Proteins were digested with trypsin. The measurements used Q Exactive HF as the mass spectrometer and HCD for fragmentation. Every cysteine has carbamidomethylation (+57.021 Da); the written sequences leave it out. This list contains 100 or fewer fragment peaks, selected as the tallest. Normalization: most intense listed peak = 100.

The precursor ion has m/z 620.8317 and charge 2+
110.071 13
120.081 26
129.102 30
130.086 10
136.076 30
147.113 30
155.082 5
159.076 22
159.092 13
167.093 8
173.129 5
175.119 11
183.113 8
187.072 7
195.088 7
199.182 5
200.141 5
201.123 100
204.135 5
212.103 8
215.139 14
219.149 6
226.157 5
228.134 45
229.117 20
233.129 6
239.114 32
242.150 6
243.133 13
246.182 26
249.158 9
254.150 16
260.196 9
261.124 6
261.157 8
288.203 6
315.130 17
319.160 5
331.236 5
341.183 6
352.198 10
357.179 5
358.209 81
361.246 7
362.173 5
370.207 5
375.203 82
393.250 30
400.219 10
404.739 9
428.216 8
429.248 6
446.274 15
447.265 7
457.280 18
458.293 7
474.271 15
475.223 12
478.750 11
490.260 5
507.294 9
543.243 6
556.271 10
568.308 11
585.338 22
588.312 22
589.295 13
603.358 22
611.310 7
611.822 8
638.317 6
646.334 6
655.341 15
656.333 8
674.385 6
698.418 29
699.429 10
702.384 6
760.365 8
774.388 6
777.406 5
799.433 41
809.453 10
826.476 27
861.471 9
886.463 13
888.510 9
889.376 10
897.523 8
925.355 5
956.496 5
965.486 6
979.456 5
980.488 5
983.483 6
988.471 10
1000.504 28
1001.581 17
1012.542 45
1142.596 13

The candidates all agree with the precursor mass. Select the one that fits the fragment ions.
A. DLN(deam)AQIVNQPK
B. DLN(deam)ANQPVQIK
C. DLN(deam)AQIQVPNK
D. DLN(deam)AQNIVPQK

DLN(deam)AQIQVPNK, listed as C.

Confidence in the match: 0.99
Identified fragments: 147.11 y1, 261.16 y2, 358.21 y3, 457.28 y4, 585.34 y5, 698.42 y6, 826.48 y7, 897.52 y8, 1012.54 y9, 229.12 b2, 543.24 b5, 656.33 b6, 980.49 b9, 129.10 y1-H2O, 130.09 y1-NH3, 341.18 y3-NH3, 568.31 y5-NH3, 809.45 y7-NH3, 638.32 b6-H2O, 201.12 a2, 611.82 parent-H2O 2+, 315.13 N(deam)AQ internal, 370.21 QIQ internal, 428.22 LN(deam)AQ internal